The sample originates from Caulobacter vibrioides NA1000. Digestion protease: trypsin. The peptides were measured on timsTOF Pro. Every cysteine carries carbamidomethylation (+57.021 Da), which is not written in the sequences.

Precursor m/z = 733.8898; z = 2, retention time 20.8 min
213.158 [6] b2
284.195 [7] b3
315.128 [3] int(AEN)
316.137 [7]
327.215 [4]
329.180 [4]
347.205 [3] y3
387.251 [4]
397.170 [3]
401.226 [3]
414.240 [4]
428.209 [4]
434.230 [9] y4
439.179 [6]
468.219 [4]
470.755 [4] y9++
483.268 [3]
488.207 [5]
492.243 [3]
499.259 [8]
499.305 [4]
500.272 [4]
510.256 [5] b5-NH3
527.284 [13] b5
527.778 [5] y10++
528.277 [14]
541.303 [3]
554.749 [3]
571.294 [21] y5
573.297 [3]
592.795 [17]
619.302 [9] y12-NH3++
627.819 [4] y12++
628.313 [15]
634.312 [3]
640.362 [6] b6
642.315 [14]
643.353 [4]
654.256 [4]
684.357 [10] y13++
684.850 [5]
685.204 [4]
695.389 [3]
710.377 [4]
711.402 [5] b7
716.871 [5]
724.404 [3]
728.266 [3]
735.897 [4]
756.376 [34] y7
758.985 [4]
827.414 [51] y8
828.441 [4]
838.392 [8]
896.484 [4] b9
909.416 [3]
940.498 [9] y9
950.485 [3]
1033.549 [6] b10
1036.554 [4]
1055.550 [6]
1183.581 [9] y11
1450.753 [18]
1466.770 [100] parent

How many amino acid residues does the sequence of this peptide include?
It has 14 residues.

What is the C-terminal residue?
It is arginine (R).

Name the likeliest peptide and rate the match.
VIAENIANAHSTAR
Confidence: 0.99

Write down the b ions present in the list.
b2, b3, b5, b6, b7, b9 and b10.

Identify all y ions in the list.
y3, y4, y5, y7, y8, y9, y10, y11, y12 and y13.